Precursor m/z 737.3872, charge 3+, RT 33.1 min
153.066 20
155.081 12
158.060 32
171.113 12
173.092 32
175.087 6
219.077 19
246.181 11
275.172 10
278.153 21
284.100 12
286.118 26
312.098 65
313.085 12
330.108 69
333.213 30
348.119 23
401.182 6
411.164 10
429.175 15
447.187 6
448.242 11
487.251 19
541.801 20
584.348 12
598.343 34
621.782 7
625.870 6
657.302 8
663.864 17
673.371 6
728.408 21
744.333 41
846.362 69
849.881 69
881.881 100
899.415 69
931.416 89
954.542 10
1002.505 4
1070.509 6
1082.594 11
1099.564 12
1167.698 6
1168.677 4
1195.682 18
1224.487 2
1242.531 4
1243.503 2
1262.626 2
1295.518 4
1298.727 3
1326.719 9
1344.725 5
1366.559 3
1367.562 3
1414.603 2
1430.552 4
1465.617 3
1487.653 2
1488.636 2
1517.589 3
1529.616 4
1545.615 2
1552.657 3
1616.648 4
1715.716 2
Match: DKTPLHQKYPSSEVLPDQK
Certainty: fairly confident
Modifications: none | Monoisotopic mass: 2209.1379 Da | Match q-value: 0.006 | Species: Mus musculus | Observed mass: 2209.140 Da
Assigned peaks: 173.092 is b3++, 275.172 is y2, 487.251 is y4, 1002.505 is y9, 1099.564 is y10, 1262.626 is y11

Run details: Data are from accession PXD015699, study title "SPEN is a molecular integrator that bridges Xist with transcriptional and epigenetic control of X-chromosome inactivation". The sample was taken from Mus musculus. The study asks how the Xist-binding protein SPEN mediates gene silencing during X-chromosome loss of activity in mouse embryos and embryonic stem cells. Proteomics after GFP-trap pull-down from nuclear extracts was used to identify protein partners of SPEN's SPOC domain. The sample: material: nuclear extract; extract: GFP-trap immunoprecipitate. The peptides result from digestion with trypsin. The instrument was Q Exactive HF-X, and the fragmentation method was HCD.